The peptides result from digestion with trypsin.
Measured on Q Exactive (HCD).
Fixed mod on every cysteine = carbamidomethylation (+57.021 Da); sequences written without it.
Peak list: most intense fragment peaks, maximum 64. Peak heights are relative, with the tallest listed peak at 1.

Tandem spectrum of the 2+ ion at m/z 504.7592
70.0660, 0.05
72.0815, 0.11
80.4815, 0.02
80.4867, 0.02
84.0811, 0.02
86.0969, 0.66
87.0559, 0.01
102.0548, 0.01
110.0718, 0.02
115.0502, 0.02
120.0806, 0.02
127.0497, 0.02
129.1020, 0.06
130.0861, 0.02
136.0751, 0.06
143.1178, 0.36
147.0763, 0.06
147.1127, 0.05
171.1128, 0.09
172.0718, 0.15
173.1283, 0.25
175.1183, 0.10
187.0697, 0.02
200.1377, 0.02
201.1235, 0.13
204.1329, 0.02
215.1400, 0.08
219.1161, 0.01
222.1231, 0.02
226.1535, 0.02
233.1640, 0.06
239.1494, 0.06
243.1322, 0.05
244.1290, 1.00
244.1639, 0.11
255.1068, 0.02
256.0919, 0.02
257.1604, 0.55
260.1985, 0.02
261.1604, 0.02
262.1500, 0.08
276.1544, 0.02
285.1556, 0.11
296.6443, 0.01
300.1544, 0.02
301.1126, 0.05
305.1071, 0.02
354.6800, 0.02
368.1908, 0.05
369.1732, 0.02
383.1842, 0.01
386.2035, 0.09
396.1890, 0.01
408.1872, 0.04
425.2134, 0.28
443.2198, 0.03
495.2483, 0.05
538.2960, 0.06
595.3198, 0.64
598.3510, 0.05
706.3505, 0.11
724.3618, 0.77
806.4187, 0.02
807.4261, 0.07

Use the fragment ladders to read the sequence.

The uncharged mass of the precursor at m/z 504.7592 (2+) is 1007.504 Da.

y series, read from the C-terminus, beginning at water plus a proton (19.018):
y1 175.1183: +156.1005 = R
y2 262.1500: +87.0317 = S
y3 425.2134: +163.0634 = Y
y4 538.2960: +113.0826 = L/I
y5 595.3198: +57.0238 = G
y6 724.3618: +129.0420 = E
Difference between MH+ and the last y ion: 284.15 = a gap that fits Q + R (order open)

For the b series, read from the N-terminus and start from a proton (1.007):
b 115.0502: +114.0429 = possibly N, or G + G
b 172.0718: +57.0216 = G
b 285.1556: +113.0838 = L/I

Reading, N- to C-terminus: [114.0429 Da]GLEGLYSR (unresolved stretches are given as masses). Each L may be isoleucine.

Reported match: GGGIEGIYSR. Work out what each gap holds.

GG accounts for the 114.0429 gap (calc. 114.043).
Total: 1007.504 Da calculated, 1007.504 Da from the precursor.

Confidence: near certain
Marked peaks:
ion	m/z
y1	175.1183
y2	262.1500
y3	425.2134
y4	538.2960
y5	595.3198
y6	724.3618
b2	115.0502
b3	172.0718
b4	285.1556
y3-NH3	408.1872
y6-H2O	706.3505
b5-H2O	396.1890
a2	87.0559
a4	257.1604
int(GI-CO)	143.1178
int(GI)	171.1128
int(EG)	187.0697
int(IE-CO)	215.1400
int(IE)	243.1322
int(GIE)	300.1544
imm L/I	86.0969
imm E	102.0548
imm Y	136.0751